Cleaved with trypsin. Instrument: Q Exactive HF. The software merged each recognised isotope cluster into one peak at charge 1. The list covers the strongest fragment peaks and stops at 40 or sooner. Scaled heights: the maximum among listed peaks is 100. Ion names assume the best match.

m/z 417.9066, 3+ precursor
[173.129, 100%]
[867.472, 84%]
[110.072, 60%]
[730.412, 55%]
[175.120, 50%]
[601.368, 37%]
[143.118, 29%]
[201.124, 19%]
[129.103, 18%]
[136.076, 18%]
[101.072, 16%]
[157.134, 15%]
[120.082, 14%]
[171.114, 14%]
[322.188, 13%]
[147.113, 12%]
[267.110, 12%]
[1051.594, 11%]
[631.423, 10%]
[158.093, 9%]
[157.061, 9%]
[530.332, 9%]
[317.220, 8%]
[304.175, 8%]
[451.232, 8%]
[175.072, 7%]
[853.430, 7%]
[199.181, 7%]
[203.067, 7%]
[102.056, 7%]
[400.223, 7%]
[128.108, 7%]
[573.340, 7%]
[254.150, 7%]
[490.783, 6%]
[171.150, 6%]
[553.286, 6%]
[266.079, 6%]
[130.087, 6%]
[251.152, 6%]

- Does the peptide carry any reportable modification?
  The answer is no.

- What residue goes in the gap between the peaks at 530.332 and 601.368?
  Observed 71.036, residue mass 71.037, matched to alanine (A).

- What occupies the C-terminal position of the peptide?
  Arginine (R)

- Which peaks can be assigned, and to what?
  y1 at 175.120; y4 at 530.332; y5 at 601.368; y6 at 730.412; y7 at 867.472; y8^2 at 490.783; y9 at 1051.594; b2 at 201.124; y1-NH3 at 158.093; y3-NH3 at 400.223; b3-H2O at 254.150; a2 at 173.129; int VA-CO at 143.118; int VA at 171.114; int LH at 251.152; int HE at 267.110; int ALH at 322.188; int ALHE at 451.232; E immonium at 102.056; H immonium at 110.072

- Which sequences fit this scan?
  TVALHEALLER
Estimated probability: 0.99

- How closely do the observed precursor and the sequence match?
  The expected m/z is 417.9067, making the error -0.3 ppm.

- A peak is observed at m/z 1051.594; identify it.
  Ion: y9. m/z: 1051.594. Corresponds to the last 9 residues (ALHEALLER), charge 1+.

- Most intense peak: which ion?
  m/z 173.129 is due to a2, that is, the first 2 residues (TV), charge 1+, minus CO.